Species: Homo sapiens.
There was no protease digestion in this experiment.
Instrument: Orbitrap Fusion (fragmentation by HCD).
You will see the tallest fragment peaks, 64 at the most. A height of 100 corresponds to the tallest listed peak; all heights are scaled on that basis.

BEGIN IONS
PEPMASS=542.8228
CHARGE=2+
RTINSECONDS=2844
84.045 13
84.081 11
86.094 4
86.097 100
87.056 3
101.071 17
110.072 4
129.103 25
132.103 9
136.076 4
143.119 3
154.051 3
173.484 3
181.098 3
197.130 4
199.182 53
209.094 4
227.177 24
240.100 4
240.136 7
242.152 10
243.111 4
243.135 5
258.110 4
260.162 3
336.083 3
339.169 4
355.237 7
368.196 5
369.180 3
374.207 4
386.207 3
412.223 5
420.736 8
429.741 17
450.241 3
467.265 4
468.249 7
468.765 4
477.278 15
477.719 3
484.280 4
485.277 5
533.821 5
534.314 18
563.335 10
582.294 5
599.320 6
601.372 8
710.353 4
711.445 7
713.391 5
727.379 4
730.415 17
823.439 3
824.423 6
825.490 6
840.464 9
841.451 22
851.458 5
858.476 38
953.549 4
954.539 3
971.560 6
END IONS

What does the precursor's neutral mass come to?
1083.631 Da, from (m/z − 1.00728) × 2.

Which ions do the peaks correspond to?
132.103 = y1, 260.162 = y2, 374.207 = y3, 601.372 = y5, 730.415 = y6, 858.476 = y7, 429.741 = y7²⁺, 971.560 = y8, 227.177 = b2, 355.237 = b3, 484.280 = b4, 711.445 = b6, 825.490 = b7, 953.549 = b8, 477.278 = b8²⁺, 242.152 = y2-H2O, 243.135 = y2-NH3, 713.391 = y6-NH3, 840.464 = y7-H2O, 841.451 = y7-NH3, 420.736 = y7-H2O²⁺, 954.539 = y8-NH3, 468.765 = b8-NH3²⁺, 199.182 = a2, 533.821 = p-H2O²⁺, 534.314 = p-NH3²⁺, 240.100 = QE-H2O internal, 243.111 = NQ internal, 258.110 = QE internal, 368.196 = QEK-H2O internal, 386.207 = QEK internal, 485.277 = QEKV internal, 84.045 = imm. E-H2O, 84.081 = imm. K-NH3, 86.097 = imm. L/I, 87.056 = imm. N, 101.071 = imm. Q

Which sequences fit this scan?
LLQEKVNQL (prob. 99%)

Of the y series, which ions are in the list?
y1, y2, y3, y5, y6, y7 and y8.

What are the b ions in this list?
b2, b3, b4, b6, b7 and b8.

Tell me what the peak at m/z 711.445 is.
m/z 711.445, ion b6, the first 6 residues (LLQEKV), charge 1+.

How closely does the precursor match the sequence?
The theoretical m/z is 542.8217, which gives an error of +2.1 ppm.